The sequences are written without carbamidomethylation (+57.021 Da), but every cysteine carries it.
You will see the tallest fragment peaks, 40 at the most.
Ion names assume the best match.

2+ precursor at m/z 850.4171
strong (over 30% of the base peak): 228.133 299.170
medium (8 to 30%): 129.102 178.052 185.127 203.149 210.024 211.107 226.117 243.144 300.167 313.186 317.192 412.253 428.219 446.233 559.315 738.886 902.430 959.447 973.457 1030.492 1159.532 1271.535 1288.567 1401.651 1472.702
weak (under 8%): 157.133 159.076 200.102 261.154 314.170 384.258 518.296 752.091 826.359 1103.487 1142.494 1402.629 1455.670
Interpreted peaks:
157.133	internal IA-CO
185.127	internal IA
211.107	b2-NH3
228.133	b2
299.170	b3
314.170	internal AIE
384.258	a4
412.253	b4
1142.494	y9-NH3
1159.532	y9
1271.535	y10-NH3
1288.567	y10
1401.651	y11
1455.670	y12-NH3
1472.702	y12
Putative peptide: NIAIEFLTLENEM(+15.99)F (prob. 30%)
Observed mass: 1698.820 Da

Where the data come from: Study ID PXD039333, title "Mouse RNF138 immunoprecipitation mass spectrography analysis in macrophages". The specimen is from Mus musculus. Experimental condition: strain: RAW264.7; material: macrophage cells; extract: co-immunoprecipitate, in-gel tryptic digest. Proteins were digested with trypsin. Note that the data were acquired on Q Exactive HF with HCD fragmentation.